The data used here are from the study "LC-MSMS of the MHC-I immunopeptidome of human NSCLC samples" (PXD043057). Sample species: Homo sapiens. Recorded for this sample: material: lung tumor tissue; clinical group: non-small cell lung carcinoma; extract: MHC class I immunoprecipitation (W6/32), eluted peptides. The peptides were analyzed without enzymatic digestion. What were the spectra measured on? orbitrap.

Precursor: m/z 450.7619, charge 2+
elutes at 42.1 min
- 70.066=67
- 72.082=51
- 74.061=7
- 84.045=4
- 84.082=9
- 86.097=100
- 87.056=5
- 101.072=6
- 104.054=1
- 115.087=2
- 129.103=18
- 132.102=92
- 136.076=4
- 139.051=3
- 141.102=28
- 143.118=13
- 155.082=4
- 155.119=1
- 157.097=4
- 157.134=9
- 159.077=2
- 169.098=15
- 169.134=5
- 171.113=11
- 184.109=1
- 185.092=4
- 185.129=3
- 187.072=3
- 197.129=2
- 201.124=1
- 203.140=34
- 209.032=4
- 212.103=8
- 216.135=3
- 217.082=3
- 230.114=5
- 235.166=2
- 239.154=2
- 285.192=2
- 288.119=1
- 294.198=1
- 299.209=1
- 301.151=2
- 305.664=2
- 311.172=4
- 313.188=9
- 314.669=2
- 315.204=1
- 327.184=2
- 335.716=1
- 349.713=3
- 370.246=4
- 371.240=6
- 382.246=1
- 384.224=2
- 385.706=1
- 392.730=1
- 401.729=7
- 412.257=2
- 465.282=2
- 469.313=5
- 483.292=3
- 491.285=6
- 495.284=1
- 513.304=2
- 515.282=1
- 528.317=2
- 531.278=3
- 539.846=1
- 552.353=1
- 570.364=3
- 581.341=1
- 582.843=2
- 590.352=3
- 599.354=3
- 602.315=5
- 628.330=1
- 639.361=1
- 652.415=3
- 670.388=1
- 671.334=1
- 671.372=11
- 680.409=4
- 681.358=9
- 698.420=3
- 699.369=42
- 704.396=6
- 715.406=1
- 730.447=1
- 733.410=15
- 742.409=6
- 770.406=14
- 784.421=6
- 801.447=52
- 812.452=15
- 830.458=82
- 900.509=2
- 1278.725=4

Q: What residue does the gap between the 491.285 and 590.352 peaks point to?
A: The match is valine (V): gap 99.067, residue mass 99.068.

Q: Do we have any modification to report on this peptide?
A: No.

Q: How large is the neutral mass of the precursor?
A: It is 899.509 Da, since (m/z − 1.00728) × 2 gives that value.

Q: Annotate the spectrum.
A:
86.10	imm. L/I
132.10	y1
70.07	imm. P
801.45	y8
72.08	imm. V
129.10	internal VG-CO
84.08	imm. K-NH3
212.10	internal PN
491.29	y5
704.40	y7
784.42	y8-NH3
87.06	imm. N
169.13	a2
311.17	b3
157.10	internal VG
590.35	y6
216.14	internal KS
285.19	internal VGK
197.13	b2
184.11	internal PN-CO
201.12	y2-H2O

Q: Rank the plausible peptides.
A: VPNVGKSSL
Confidence: 0.99
Close rivals: none found
Likely interfering peptide: VAKAVTQAL, 2+, precursor 450.78. Ions: b2 171.11, y2 203.14, b3 299.21, b4 370.25, b5 469.31, b6 570.36, b7 698.42, y7 730.45